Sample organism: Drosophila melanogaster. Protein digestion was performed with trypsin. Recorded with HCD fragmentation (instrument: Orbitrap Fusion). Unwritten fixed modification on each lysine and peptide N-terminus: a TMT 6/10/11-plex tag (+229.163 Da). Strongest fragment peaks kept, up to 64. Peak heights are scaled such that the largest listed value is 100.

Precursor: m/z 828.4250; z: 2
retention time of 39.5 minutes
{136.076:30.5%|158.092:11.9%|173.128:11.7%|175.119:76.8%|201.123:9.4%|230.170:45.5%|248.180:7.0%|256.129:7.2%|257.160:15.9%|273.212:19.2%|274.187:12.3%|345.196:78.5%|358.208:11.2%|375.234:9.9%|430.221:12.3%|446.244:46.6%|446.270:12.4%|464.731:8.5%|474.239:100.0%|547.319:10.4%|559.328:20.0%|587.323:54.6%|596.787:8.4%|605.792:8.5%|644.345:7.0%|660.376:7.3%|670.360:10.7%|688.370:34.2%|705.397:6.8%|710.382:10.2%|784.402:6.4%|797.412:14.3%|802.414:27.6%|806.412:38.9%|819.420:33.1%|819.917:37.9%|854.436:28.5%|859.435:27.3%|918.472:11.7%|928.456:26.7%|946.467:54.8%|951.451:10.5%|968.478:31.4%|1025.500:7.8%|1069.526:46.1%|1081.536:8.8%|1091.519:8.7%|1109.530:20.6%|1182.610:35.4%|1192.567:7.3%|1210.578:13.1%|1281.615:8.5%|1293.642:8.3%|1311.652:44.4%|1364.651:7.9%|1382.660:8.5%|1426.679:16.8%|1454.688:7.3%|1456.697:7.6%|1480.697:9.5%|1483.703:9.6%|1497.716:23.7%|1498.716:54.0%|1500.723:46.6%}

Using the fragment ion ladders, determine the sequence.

Precursor m/z 828.4250, charge 2+, neutral mass 1654.835 Da.

y series (read from the C-terminus; start 19.018, water plus a proton):
y1 175.119: +156.101 = R
y2 274.187: +99.068 = V
y3 375.234: +101.047 = T
y4 446.270: +71.036 = A
y5 547.319: +101.049 = T
y6 710.382: +163.063 = Y
y7 797.412: +87.030 = S
y8 854.436: +57.024 = G
y9 968.478: +114.042 = N
y10 1069.526: +101.048 = T
y11 1182.610: +113.084 = L/I
y12 1311.652: +129.042 = E
Spacing between the final y ion and MH+: 344.19 = D with the terminal +229.16

Starting from a proton (1.007), the b series reads from the N-terminus:
b1 345.196: +344.189 = D with the terminal +229.16
b2 474.239: +129.043 = E
b3 587.323: +113.084 = L/I
b4 688.370: +101.047 = T
b5 802.414: +114.044 = N
b6 859.435: +57.021 = G
b7 946.467: +87.032 = S
b8 1109.530: +163.063 = Y
b9 1210.578: +101.048 = T
b10 1281.615: +71.037 = A
b11 1382.660: +101.045 = T
End of the b ladder to MH+ - H2O: 255.17 = a gap (could be R + V, in either order)

Match: DELTNGSYTATVR, calculated mass 1654.837 Da. The mass differences alone cannot distinguish L from I.

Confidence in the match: very high
Matched peaks: 136.076 immonium Y, 158.092 y1-NH3, 173.128 int. TV-CO, 175.119 y1, 201.123 int. TV, 230.170 intact tag, 257.160 y2-NH3, 274.187 y2, 345.196 b1, 358.208 y3-NH3, 375.234 y3, 446.244 a2, 446.270 y4, 474.239 b2, 547.319 y5, 559.328 a3, 587.323 b3, 660.376 a4, 670.360 b4-H2O, 688.370 b4, 710.382 y6, 784.402 b5-H2O, 797.412 y7, 802.414 b5, 819.420 precursor-H2O^2, 819.917 precursor-NH3^2, 854.436 y8, 859.435 b6, 918.472 a7, 928.456 b7-H2O, 946.467 b7, 951.451 y9-NH3, 968.478 y9, 1069.526 y10, 1081.536 a8, 1091.519 b8-H2O, 1109.530 b8, 1182.610 y11, 1192.567 b9-H2O, 1210.578 b9, 1281.615 b10, 1293.642 y12-H2O, 1311.652 y12, 1364.651 b11-H2O, 1382.660 b11